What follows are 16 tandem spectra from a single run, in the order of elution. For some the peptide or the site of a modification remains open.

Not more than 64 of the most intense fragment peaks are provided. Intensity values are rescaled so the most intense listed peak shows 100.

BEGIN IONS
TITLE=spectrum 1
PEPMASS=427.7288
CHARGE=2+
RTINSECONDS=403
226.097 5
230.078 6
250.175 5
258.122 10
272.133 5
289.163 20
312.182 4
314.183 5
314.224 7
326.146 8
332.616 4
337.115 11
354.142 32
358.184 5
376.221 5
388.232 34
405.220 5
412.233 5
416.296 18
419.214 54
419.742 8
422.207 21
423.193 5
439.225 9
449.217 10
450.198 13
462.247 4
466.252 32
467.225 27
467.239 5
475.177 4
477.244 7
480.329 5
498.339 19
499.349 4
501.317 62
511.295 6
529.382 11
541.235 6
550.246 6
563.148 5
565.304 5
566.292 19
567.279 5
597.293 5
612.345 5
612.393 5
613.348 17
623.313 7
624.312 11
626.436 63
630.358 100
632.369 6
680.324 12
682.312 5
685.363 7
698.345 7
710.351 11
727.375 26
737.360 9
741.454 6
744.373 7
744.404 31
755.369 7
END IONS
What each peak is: none
Matches: not identified

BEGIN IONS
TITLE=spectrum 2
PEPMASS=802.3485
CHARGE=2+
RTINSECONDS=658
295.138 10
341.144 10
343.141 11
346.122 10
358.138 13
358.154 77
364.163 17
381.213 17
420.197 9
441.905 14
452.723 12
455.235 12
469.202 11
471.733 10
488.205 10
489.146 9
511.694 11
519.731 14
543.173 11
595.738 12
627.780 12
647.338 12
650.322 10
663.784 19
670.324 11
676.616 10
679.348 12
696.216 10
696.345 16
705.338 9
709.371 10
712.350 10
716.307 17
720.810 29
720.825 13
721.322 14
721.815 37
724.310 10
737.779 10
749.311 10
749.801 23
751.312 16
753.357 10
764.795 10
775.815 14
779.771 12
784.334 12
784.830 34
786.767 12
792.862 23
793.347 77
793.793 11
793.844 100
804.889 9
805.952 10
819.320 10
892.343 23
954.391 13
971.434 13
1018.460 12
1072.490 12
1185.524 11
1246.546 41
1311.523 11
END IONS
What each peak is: 381.21 (y(3) +SFK); 712.35 (y(6) +ETT); 971.43 (y(9) +SGD); 1072.49 (y(10) +T); 1246.55 (y(12) +SS); 720.81 (y(13) 2+ +H(+57.02)); 358.15 (b(2) +YH(+57.02)); 892.34 (b(8)); 793.35 (precursor-H2O 2+); 793.84 (precursor-NH3 2+); 346.12 (int. DET)
Matches:
1. YH(+57.02)SSTSGDETTSFK, probability 0.40

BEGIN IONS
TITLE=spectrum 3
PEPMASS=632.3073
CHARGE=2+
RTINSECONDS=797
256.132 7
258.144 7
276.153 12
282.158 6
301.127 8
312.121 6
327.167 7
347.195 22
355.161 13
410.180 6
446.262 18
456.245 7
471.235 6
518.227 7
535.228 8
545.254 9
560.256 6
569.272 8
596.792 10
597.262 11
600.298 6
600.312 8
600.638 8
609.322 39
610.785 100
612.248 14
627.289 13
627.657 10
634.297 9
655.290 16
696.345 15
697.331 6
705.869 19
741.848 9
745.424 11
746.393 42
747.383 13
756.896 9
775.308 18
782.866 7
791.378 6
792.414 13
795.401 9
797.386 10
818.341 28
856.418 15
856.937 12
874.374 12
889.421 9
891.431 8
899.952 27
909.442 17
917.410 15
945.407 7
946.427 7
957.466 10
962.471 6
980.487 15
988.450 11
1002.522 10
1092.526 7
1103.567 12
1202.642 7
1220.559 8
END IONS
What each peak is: 276.15 (y(2) +EK); 347.20 (y(3) +A); 446.26 (y(4) +V); 609.32 (y(5) +Y); 746.39 (y(6) +H); 909.44 (y(7) +Y); 980.49 (y(8) +A); 596.79 (y(10) 2+ +T(-18.01)E); 355.16 (b(4)); 518.23 (b(5) +Y); 655.29 (b(6) +H); 818.34 (b(7) +Y); 917.41 (b(8) +V); 988.45 (b(9) +A); 258.14 (y(2)-H2O); 891.43 (y(7)-H2O); 962.47 (y(8)-H2O); 256.13 (a(3)); 327.17 (a(4)); 627.29 (a(6)); 889.42 (a(8)); 471.24 (int. HYVA); 535.23 (int. AYHY)
Matches:
1. AT(-18.01)EAYHYVAEK, probability 0.60
2. ATE(-18.01)AYHYVAEK, probability 0.30
These differ only in where the modification sits.

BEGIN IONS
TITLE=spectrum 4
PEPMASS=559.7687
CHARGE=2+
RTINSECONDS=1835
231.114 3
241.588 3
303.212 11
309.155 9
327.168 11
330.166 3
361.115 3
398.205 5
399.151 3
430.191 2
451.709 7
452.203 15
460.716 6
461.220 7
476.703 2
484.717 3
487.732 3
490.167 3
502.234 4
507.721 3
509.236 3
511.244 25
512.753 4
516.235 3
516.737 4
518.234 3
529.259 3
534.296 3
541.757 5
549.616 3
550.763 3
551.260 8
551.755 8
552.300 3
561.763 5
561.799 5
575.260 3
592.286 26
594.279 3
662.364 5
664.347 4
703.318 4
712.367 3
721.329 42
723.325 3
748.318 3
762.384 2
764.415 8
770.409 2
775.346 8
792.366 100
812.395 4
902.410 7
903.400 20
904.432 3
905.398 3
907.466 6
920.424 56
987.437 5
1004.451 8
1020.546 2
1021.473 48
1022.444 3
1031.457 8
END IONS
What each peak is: 303.21 (y(2) +KR); 592.29 (y(4) +C(+57.02)E); 721.33 (y(5) +E); 792.37 (y(6) +A); 920.42 (y(7) +Q); 460.72 (y(7) 2+); 1021.47 (y(8) +T); 511.24 (y(8) 2+); 327.17 (b(3) +PTQ); 398.21 (b(4) +A); 575.26 (y(4)-NH3); 703.32 (y(5)-H2O); 775.35 (y(6)-NH3); 902.41 (y(7)-H2O); 903.40 (y(7)-NH3); 451.71 (y(7)-H2O 2+); 452.20 (y(7)-NH3 2+); 1004.45 (y(8)-NH3); 502.23 (y(8)-H2O 2+); 309.16 (b(3)-H2O); 509.24 (b(5)-H2O); 550.76 (precursor-H2O 2+); 361.12 (int. AEC(+57.02)); 430.19 (int. TQAE); 461.22 (y(7) 2+ 13C)
Matches:
1. PTQAEC(+57.02)EKR, probability 0.99

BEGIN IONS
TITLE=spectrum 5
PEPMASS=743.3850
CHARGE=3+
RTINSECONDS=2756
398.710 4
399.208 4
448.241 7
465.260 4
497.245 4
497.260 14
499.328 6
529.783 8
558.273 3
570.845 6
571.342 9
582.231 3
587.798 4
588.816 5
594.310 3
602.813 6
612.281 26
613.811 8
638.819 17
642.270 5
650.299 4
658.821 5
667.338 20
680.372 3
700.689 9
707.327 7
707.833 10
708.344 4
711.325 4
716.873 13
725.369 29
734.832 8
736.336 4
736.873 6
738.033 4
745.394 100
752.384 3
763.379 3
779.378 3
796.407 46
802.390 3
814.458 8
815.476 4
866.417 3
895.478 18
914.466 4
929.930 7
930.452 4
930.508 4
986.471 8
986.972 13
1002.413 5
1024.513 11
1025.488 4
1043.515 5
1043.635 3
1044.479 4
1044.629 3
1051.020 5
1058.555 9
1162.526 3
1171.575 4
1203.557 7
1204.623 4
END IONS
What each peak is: 497.26 (y(4)); 612.28 (y(5) +D); 725.37 (y(6) +L); 796.41 (y(7) +A); 398.71 (y(7) 2+); 895.48 (y(8) +V); 448.24 (y(8) 2+); 1024.51 (y(9) +E); 1171.58 (y(10) +F); 707.83 (y(12) 2+ +NE); 929.93 (y(16) 2+); 986.47 (y(17) 2+ +L); 499.33 (b(4)); 814.46 (b(7) +SDI); 1204.62 (b(10) +NEF); 602.81 (b(10) 2+); 667.34 (b(11) 2+ +E); 716.87 (b(12) 2+ +V); 752.38 (b(13) 2+ +A); 708.34 (y(6)-NH3); 779.38 (y(7)-NH3); 594.31 (b(10)-NH3 2+); 658.82 (b(11)-NH3 2+); 986.97 (y(17) 2+ 13C)
Matches:
1. KKLESDINEFEVALDHANR, probability 0.75

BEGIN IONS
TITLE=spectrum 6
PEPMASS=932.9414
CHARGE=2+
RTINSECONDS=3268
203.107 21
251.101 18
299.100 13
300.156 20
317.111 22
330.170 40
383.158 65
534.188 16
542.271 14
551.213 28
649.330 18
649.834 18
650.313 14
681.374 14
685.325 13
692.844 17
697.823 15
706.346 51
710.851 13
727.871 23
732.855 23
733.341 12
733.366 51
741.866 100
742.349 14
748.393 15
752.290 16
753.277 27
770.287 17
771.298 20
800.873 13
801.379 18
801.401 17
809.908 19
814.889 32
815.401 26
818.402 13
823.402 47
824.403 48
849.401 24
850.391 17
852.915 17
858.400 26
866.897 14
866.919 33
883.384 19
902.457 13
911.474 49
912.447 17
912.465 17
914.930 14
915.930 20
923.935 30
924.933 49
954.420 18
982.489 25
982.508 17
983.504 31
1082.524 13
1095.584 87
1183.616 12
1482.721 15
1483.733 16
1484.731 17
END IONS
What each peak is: 383.16 (y(3) +YSN); 770.29 (y(7)); 883.38 (y(8) +I); 954.42 (y(9) +A); 732.86 (y(13) 2+); 330.17 (b(3) +TEV); 748.39 (b(7)); 911.47 (b(8) +Y); 982.51 (b(9) +A); 1095.58 (b(10) +I); 649.33 (b(12) 2+ +SD); 706.35 (b(13) 2+ +N); 1482.72 (b(14) +A); 741.87 (b(14) 2+); 823.40 (b(15) 2+ +Y); 866.92 (b(16) 2+ +S); 551.21 (y(5)-NH3); 752.29 (y(7)-H2O); 753.28 (y(7)-NH3); 697.82 (b(13)-NH3 2+); 733.34 (b(14)-NH3 2+); 814.89 (b(15)-NH3 2+); 858.40 (b(16)-NH3 2+); 923.94 (precursor-H2O 2+); 251.10 (int. YS); 299.10 (int. SDN-H2O); 300.16 (int. EVA); 317.11 (int. SDN); 649.83 (b(12) 2+ 13C); 1483.73 (b(14) 13C); 1484.73 (b(14) 13C2)
Matches:
1. TEVAPHLYAISDNAYSN, probability 0.99

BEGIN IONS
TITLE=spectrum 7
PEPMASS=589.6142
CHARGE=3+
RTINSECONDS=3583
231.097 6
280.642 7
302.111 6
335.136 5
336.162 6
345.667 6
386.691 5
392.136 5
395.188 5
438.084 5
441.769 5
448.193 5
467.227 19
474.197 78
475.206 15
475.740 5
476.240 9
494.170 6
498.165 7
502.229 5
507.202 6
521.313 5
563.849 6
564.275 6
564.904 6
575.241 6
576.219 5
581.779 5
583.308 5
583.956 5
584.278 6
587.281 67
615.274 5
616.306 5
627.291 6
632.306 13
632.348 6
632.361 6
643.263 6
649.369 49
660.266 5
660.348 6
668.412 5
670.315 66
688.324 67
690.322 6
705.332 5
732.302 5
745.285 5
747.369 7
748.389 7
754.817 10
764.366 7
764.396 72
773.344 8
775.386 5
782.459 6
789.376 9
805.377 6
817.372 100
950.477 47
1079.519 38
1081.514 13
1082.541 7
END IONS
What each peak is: none
Matches: unidentified

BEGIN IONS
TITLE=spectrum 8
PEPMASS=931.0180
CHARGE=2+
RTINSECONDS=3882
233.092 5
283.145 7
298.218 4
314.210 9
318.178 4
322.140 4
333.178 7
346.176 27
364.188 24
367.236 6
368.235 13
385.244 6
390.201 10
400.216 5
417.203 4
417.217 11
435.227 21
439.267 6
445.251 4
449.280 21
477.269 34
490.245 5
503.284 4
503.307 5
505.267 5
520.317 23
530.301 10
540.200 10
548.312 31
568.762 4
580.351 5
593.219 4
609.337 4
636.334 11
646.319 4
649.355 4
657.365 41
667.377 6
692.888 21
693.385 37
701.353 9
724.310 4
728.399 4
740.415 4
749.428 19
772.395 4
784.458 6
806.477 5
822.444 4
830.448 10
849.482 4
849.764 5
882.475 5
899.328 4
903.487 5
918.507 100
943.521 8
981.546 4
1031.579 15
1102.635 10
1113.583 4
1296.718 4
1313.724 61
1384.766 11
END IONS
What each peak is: 333.18 (y(3) +DAK); 636.33 (y(6) +GFV); 918.51 (y(8) +PK(+57.02)); 1031.58 (y(9) +I); 1102.64 (y(10) +A); 1313.72 (y(12) +PN); 657.37 (y(12) 2+); 1384.77 (y(13) +A); 692.89 (y(13) 2+); 749.43 (y(14) 2+ +L); 849.48 (y(16) 2+ +SI); 364.19 (b(3) +YSI); 477.27 (b(4) +L); 548.31 (b(5) +A); 830.45 (b(8) +PNA); 943.52 (b(9) +I); 822.44 (b(15) 2+); 1296.72 (y(12)-NH3); 740.42 (y(14)-H2O 2+); 233.09 (b(2)-H2O); 346.18 (b(3)-H2O); 530.30 (b(5)-H2O); 449.28 (a(4)); 520.32 (a(5)); 314.21 (int. SIL); 385.24 (int. SILA)
Matches:
1. YSILAPNAIPK(+57.02)GFVDAK, probability 0.75

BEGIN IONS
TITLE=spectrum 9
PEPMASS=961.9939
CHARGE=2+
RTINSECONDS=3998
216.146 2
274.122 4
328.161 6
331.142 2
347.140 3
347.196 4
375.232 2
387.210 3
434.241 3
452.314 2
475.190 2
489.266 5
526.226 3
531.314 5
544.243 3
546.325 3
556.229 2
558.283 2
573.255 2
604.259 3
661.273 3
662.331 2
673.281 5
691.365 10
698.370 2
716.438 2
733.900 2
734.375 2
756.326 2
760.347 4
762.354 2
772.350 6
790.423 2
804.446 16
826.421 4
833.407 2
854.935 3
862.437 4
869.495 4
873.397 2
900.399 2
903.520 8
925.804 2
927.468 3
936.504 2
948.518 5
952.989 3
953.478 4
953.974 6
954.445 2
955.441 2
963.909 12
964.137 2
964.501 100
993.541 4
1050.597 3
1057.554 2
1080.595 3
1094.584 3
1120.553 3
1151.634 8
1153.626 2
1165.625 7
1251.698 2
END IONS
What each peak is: none
Matches: none found

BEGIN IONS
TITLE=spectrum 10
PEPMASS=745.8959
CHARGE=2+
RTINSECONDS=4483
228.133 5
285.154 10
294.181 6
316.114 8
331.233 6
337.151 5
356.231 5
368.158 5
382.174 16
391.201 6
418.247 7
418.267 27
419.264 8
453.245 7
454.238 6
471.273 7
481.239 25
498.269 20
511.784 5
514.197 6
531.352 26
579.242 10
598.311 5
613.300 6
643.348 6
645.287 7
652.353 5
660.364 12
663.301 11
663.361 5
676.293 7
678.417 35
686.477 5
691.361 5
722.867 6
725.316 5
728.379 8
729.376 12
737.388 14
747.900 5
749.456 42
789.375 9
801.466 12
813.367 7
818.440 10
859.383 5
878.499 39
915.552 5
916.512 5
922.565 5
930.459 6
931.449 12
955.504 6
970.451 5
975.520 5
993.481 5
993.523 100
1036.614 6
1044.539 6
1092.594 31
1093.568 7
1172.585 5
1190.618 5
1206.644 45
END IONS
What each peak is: 331.23 (y(3) +LAK); 418.27 (y(4) +S); 531.35 (y(5) +L); 678.42 (y(6) +F); 749.46 (y(7) +A); 878.50 (y(8) +E); 993.52 (y(9) +D); 1092.59 (y(10) +V); 1206.64 (y(11) +N); 660.36 (y(12) 2+ +I); 285.15 (b(3) +GNI); 498.27 (b(5) +NV); 613.30 (b(6) +D); 813.37 (b(8) +EA); 975.52 (y(9)-H2O); 382.17 (b(4)-NH3); 481.24 (b(5)-NH3); 725.32 (b(7)-NH3); 737.39 (precursor-NH3 2+); 228.13 (int. NI); 316.11 (int. DEA)
Matches:
1. GNINVDEAFLSLAK, probability 0.90
2. GNINVEDAFLSLAK, probability 0.05
The fragments do not clearly separate these candidates.

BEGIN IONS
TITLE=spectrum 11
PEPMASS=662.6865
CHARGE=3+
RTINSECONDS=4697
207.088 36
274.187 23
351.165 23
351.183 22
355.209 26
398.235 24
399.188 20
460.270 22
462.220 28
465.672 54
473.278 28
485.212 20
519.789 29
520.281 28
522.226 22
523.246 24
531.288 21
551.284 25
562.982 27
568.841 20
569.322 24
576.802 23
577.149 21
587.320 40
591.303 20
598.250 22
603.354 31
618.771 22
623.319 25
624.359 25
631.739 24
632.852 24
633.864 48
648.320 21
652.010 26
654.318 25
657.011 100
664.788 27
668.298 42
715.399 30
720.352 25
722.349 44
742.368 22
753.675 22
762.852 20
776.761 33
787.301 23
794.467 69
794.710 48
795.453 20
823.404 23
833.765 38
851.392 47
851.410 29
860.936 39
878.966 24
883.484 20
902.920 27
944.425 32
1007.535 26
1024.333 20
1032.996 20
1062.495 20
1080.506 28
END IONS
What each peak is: none
Matches: not identified

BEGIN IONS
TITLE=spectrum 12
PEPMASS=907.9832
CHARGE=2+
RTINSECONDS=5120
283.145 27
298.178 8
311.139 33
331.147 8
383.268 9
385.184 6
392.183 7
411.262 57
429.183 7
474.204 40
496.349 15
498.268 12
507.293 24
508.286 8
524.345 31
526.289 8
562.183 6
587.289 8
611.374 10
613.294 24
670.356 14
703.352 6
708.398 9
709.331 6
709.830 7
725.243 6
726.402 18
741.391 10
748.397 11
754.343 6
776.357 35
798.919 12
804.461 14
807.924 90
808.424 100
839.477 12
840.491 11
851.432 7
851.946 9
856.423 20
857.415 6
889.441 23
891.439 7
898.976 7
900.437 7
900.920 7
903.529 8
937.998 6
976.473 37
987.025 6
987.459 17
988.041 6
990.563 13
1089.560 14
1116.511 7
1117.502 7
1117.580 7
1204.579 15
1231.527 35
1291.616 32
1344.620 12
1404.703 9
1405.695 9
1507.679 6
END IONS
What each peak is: 385.18 (y(3) +QHT); 498.27 (y(4) +I); 613.29 (y(5) +D); 776.36 (y(6) +Y); 889.44 (y(7) +L); 976.47 (y(8) +S); 1089.56 (y(9) +L); 1204.58 (y(10) +D); 1291.62 (y(11) +S); 1404.70 (y(12) +I); 807.92 (y(14) 2+ +PL); 851.43 (y(15) 2+ +S); 298.18 (b(3) +LSP); 411.26 (b(4) +L); 524.35 (b(5) +I); 611.37 (b(6) +S); 726.40 (b(7) +D); 798.92 (y(14)-H2O 2+); 708.40 (b(7)-H2O); 383.27 (a(4)); 496.35 (a(5)); 898.98 (precursor-H2O 2+); 392.18 (int. LYD); 526.29 (int. PLISD); 808.42 (y(14) 2+ 13C); 1405.70 (y(12) 13C)
Matches:
1. LSPLISDLSLYDIQHT, probability 0.99

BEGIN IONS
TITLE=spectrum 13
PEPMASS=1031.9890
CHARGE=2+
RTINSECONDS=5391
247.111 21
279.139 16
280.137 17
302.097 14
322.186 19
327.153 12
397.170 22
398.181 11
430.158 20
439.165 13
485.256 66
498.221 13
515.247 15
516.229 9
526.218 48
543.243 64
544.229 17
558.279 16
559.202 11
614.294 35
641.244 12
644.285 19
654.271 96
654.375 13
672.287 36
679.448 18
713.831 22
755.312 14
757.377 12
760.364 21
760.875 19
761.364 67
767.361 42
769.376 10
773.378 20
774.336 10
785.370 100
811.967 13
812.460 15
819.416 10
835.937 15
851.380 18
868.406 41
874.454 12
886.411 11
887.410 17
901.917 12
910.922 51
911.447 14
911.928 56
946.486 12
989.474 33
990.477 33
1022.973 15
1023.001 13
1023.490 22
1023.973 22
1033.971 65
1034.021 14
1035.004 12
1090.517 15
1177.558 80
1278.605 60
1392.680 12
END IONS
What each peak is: 322.19 (y(2) +FR); 485.26 (y(3) +Y); 614.29 (y(4) +E); 761.36 (y(5) +F); 874.45 (y(6) +L); 989.47 (y(7) +D); 1090.52 (y(8) +T); 1177.56 (y(9) +S); 1278.61 (y(10) +T); 910.92 (y(15) 2+); 544.23 (b(5)); 672.29 (b(6) +Q); 785.37 (b(7) +I); 886.41 (b(8) +T); 901.92 (y(15)-H2O 2+); 397.17 (b(4)-H2O); 526.22 (b(5)-H2O); 654.27 (b(6)-H2O); 767.36 (b(7)-H2O); 868.41 (b(8)-H2O); 516.23 (a(5)); 757.38 (a(7)); 1022.97 (precursor-H2O 2+); 302.10 (int. N(+0.98)GE); 430.16 (int. N(+0.98)GEQ); 990.48 (y(7) 13C)
Matches:
1. EIN(+0.98)GEQITSTDLFEYFR, probability 0.99

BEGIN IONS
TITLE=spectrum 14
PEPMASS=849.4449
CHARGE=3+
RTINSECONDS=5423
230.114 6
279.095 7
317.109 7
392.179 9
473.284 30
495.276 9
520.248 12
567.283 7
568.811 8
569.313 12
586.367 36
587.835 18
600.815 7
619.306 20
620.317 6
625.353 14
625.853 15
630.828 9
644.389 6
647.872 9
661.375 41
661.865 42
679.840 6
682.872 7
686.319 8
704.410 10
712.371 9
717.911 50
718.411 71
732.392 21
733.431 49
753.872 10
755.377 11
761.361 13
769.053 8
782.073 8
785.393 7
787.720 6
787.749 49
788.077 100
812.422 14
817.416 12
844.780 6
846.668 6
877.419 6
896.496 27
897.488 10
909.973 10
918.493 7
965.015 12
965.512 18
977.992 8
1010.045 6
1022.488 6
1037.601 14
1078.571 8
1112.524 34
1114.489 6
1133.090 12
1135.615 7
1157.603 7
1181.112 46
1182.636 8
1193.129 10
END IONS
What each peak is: 473.28 (y(5)); 586.37 (y(6) +L); 733.43 (y(7) +F); 279.10 (b(2) +YD); 392.18 (b(3) +L); 520.25 (b(4) +Q); 619.31 (b(5) +V); 732.39 (b(6) +L); 620.32 (b(10) 2+); 1182.64 (y(21)-H2O 2+)
Matches:
1. YDLQVLTDKYPDTLFFLGVAAR via the M+1 peak, probability 0.90

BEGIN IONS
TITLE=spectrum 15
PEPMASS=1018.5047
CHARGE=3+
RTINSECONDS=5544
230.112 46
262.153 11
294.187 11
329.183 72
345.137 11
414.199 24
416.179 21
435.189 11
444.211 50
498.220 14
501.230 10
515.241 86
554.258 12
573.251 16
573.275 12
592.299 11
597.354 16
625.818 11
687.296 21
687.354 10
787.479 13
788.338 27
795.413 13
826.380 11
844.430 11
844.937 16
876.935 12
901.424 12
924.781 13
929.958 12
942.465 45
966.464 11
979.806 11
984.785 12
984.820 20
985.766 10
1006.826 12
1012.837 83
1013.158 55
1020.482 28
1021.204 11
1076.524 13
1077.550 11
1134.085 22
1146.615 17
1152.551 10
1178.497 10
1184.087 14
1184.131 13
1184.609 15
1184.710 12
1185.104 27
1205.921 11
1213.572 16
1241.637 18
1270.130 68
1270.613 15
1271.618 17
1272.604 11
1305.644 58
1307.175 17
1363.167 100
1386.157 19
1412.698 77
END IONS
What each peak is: 787.48 (y(6)); 1146.62 (y(9) +PFD); 1184.09 (y(19) 2+); 1241.64 (y(20) 2+ +D); 1270.13 (y(21) 2+ +G); 1305.64 (y(22) 2+ +A); 1363.17 (y(23) 2+ +D)
Matches:
1. QQADAGDTLNFEC(+57.02)TLNKPFDEIVWLK via the M+1 peak, probability 0.75

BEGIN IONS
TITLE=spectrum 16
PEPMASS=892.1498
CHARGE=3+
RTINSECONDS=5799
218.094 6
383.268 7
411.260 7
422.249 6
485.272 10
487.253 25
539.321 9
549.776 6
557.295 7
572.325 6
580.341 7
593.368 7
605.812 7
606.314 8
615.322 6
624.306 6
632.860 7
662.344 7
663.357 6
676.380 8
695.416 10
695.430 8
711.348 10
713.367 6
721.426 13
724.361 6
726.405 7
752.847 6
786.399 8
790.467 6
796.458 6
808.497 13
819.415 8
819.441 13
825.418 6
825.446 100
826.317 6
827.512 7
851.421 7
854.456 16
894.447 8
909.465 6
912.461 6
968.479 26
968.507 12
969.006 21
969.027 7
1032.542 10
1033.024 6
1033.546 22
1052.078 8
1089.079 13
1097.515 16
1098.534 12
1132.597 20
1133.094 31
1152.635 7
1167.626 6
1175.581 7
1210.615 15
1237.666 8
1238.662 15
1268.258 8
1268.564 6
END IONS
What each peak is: 487.25 (y(4)); 624.31 (y(5) +H); 711.35 (y(6) +S); 968.48 (y(9) +GSL); 1210.62 (y(11) +VE(+14.02)); 605.81 (y(11) 2+); 662.34 (y(12) 2+ +I); 968.51 (y(18) 2+); 1032.54 (y(19) 2+ +Q); 1089.08 (y(20) 2+ +L); 1132.60 (y(21) 2+ +S); 1237.67 (y(23) 2+ +PL); 825.45 (y(23) 3+); 854.46 (y(24) 3+ +S); 411.26 (b(4)); 796.46 (b(8)); 894.45 (y(8)-NH3); 825.42 (y(15)-NH3 2+); 593.37 (b(6)-H2O); 721.43 (b(7)-H2O); 383.27 (a(4)); 539.32 (int. PLSLQ); 606.31 (y(11) 2+ 13C); 969.01 (y(18) 2+ 13C); 1133.09 (y(21) 2+ 13C)
Matches:
1. ISPLSLQGVIDEVIVE(+14.02)GSLSHPQDK, probability 0.60

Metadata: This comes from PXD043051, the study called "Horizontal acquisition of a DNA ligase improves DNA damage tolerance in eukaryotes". Origin (species): Adineta vaga. Conditions of this sample: material: whole animal soluble protein extract. Cleavage enzyme: trypsin. For these measurements the instrument was timsTOF Pro.